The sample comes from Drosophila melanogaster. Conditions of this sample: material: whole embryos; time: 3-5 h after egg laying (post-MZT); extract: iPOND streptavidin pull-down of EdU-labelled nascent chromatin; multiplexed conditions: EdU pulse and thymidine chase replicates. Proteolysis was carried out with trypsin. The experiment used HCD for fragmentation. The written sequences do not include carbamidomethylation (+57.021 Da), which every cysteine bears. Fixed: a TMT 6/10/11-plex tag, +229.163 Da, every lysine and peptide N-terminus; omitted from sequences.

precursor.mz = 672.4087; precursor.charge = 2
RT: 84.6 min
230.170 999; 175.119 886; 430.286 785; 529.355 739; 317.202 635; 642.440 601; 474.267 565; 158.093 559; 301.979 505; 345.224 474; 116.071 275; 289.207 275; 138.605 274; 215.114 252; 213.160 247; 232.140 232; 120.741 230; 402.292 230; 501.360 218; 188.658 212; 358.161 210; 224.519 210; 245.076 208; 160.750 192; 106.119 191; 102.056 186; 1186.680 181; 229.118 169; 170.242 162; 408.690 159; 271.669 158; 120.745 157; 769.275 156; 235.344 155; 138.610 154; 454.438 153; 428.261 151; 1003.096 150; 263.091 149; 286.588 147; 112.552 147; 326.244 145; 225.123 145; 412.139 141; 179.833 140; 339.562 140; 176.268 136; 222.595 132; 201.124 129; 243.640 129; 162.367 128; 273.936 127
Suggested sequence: SLVIIDELGR (prob. 50%) / SLVLLDELGR (prob. 50%)
Neutral mass: 1342.803 Da
Explained peaks for the first candidate: E immonium at 102.056 | y1-17 at 158.093 | y1 at 175.119 | int ID-28 at 201.124 | int LV at 213.160 | y2-17 at 215.114 | int ID at 229.118 | tag ion at 230.170 | y2 at 232.140 | int DE at 245.076 | a1 at 289.207 | b1 at 317.202 | int LVI at 326.244 | y3 at 345.224 | int IDE at 358.161 | a2 at 402.292 | b2 at 430.286 | y4 at 474.267 | a3 at 501.360 | b3 at 529.355 | b4 at 642.440